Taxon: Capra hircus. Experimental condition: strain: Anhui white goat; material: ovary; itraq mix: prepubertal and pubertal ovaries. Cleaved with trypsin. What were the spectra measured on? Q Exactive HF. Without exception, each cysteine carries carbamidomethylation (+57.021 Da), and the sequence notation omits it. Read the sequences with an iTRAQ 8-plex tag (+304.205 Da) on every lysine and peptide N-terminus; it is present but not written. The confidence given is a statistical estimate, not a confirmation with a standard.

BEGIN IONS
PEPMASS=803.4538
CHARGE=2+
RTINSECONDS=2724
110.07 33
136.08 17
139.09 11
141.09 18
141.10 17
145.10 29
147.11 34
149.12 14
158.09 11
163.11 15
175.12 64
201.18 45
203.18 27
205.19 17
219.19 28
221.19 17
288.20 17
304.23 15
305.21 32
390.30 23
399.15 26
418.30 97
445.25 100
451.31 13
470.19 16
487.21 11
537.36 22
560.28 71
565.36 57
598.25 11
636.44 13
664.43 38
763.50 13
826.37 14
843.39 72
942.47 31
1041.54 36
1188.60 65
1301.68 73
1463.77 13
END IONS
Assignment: LFVVPADDAQAR
Estimated probability: 90%
Modifications: only the fixed ones
Theoretical neutral mass: 1604.8829 Da
Share of listed intensity explained: 61%
Bonds covered: 7 of 11
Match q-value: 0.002
Labelled peaks:
- y1-NH3, 158.09
- y1, 175.12
- a1, 390.30
- int PADD, 399.15
- b1, 418.30
- y4, 445.25
- int PADDA, 470.19
- a2, 537.36
- y5, 560.28
- b2, 565.36
- int PADDAQ, 598.25
- a3, 636.44
- b3, 664.43
- b4, 763.50
- y8-NH3, 826.37
- y8, 843.39
- y9, 942.47
- y10, 1041.54
- y11, 1188.60